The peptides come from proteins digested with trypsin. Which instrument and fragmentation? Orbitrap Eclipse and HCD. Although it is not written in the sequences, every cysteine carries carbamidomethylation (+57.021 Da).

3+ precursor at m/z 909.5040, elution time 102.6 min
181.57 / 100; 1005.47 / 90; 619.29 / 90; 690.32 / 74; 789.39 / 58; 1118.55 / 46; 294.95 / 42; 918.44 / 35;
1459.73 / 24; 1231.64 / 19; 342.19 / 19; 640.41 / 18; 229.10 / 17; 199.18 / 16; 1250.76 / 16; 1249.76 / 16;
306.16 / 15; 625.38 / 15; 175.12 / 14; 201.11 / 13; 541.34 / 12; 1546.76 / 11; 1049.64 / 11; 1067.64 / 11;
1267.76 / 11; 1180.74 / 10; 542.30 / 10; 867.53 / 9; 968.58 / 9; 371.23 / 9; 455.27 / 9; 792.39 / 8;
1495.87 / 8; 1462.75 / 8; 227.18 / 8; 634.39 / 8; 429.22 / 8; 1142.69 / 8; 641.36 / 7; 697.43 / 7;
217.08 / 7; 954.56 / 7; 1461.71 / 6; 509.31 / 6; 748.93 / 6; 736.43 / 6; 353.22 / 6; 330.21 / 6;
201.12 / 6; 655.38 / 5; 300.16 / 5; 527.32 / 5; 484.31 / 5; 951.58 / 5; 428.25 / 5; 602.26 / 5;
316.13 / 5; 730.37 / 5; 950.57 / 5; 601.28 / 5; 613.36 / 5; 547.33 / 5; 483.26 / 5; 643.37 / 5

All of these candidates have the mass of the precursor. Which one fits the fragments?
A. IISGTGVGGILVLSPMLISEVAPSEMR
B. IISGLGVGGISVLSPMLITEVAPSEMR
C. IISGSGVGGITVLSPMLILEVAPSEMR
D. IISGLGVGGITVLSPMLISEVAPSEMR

Candidate D.

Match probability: 99%
Peak assignments:
mz,ion
175.12,y1
199.18,a2
201.11,internal-PM-28
201.12,internal-IS
217.08,internal-SE
227.18,b2
229.10,internal-PM
300.16,internal-EVA
306.16,y2
316.13,internal-SPM
342.19,internal-PML
353.22,b4-18
371.23,b4
429.22,internal-LSPM
455.27,internal-PMLI
484.31,b5
541.34,b6
542.30,internal-PMLIS
601.28,y5-18
602.26,y5-17
619.29,y5
640.41,b7
690.32,y6
697.43,b8
730.37,y13^2
736.43,b9-18
789.39,y7
867.53,b10
918.44,y8
950.57,b11-18
951.58,b11-18+i
968.58,b11
1005.47,y9
1049.64,b12-18
1067.64,b12
1118.55,y10
1180.74,b13
1231.64,y11
1249.76,b14-18
1250.76,b14-18+i
1267.76,b14
1459.73,y13
1495.87,b16
1546.76,y14